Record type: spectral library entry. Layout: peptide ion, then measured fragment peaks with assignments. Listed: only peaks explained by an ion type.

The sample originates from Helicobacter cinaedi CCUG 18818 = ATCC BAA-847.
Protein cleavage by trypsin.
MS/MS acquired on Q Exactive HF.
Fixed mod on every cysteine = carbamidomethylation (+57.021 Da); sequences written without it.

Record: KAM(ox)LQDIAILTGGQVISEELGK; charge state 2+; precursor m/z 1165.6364
129.102,"25.9" y1-H2O
186.123,"10.2" y2-H2O
204.134,"44.4" y2
219.079,"10.9" int. AM(ox)
283.176,"14.0" b3-CH4SO
317.218,"51.9" y3
344.155,"12.2" int. TGGQ
346.124,"16.2" int. SEE
347.175,"15.2" b3
357.176,"10.9" int. LQD
396.264,"10.7" b4-CH4SO
446.261,"35.8" y4
459.209,"13.2" int. ISEE
504.211,"10.2" int. M(ox)LQD
588.318,"18.3" b5
639.346,"31.6" b6-CH4SO
644.322,"9.4" y6-H2O
662.336,"100.0" y6
703.344,"45.5" b6
752.432,"31.7" b7-CH4SO
775.419,"51.2" y7
778.430,"17.2" b15^2+
788.437,"9.9" a7
816.428,"38.7" b7
823.466,"31.5" b8-CH4SO
874.487,"19.2" y8
887.465,"40.3" b8
936.551,"46.8" b9-CH4SO
1000.548,"64.0" b9
1049.636,"25.9" b10-CH4SO
1059.572,"17.2" y10
1113.641,"36.9" b10
1116.588,"54.9" y11
1150.684,"11.3" b11-CH4SO
1214.677,"16.3" b11
1217.637,"70.7" y12
1330.722,"84.1" y13
1443.805,"42.3" y14
1514.844,"60.3" y15
1555.854,"10.4" b15
1627.917,"20.8" y16
1742.966,"13.1" y17
Probability: 99%